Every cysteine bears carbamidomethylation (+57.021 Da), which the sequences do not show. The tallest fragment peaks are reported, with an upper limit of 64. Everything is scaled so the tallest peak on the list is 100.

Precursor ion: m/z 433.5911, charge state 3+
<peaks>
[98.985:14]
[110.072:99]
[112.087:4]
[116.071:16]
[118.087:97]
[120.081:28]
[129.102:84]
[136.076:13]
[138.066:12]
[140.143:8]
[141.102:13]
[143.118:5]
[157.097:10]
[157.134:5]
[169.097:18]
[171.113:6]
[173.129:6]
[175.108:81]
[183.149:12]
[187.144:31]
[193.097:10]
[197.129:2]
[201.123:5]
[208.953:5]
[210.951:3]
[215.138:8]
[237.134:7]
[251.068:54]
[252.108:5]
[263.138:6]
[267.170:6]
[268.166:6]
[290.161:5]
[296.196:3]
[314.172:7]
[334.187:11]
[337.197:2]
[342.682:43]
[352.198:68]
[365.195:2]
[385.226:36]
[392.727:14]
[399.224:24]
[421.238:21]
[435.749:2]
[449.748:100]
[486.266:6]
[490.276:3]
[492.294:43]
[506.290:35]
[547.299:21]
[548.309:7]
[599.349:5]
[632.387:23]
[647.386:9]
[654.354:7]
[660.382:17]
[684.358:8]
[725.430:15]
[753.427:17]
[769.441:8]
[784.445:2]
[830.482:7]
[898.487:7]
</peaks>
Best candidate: TLHPVVHGGLLGV
Chance of being right: 0.99
Elemental formula: C60H99N17O15
Explained intensity: 51%
Organism: Caulobacter vibrioides
Termini: one end was not made by the enzyme
Residues the ladder does not order: T1-L2, P4-V6
Identified fragments:
<peaks>
[98.985:14] <unknown>
[110.072:99] <imm. H>
[112.087:4] <unknown>
[116.071:16] <unknown>
[118.087:97] <y1>
[120.081:28] <unknown>
[129.102:84] <unknown>
[136.076:13] <unknown>
[138.066:12] <unknown>
[140.143:8] <unknown>
[141.102:13] <unknown>
[143.118:5] <int. GL-CO>
[157.097:10] <y2-H2O>
[157.134:5] <unknown>
[169.097:18] <unknown>
[171.113:6] <int. GL>
[173.129:6] <unknown>
[175.108:81] <y2>
[183.149:12] <unknown>
[187.144:31] <a2>
[193.097:10] <unknown>
[197.129:2] <b2-H2O>
[201.123:5] <unknown>
[208.953:5] <unknown>
[210.951:3] <unknown>
[215.138:8] <b2>
[237.134:7] <int. VH>
[251.068:54] <unknown>
[252.108:5] <int. HGG>
[263.138:6] <unknown>
[267.170:6] <unknown>
[268.166:6] <unknown>
[290.161:5] <unknown>
[296.196:3] <int. PVV>
[314.172:7] <unknown>
[334.187:11] <b3-H2O>
[337.197:2] <unknown>
[342.682:43] <unknown>
[352.198:68] <b3>
[365.195:2] <int. HGGL>
[385.226:36] <unknown>
[392.727:14] <b7 2+>
[399.224:24] <unknown>
[421.238:21] <b8 2+>
[435.749:2] <unknown>
[449.748:100] <b9 2+>
[486.266:6] <unknown>
[490.276:3] <int. PVVHG>
[492.294:43] <unknown>
[506.290:35] <b10 2+>
[547.299:21] <int. PVVHGG>
[548.309:7] <unknown>
[599.349:5] <unknown>
[632.387:23] <unknown>
[647.386:9] <b6>
[654.354:7] <unknown>
[660.382:17] <unknown>
[684.358:8] <unknown>
[725.430:15] <unknown>
[753.427:17] <unknown>
[769.441:8] <unknown>
[784.445:2] <b7>
[830.482:7] <unknown>
[898.487:7] <b9>
</peaks>

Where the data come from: The sample was sourced from Caulobacter vibrioides. Sample conditions: strain: NA1000 derivative; material: cells; extract: anti-FLAG co-immunoprecipitation after formaldehyde crosslinking. Enzyme used for proteolysis: trypsin. Spectra from Q Exactive Plus, fragmentation method HCD.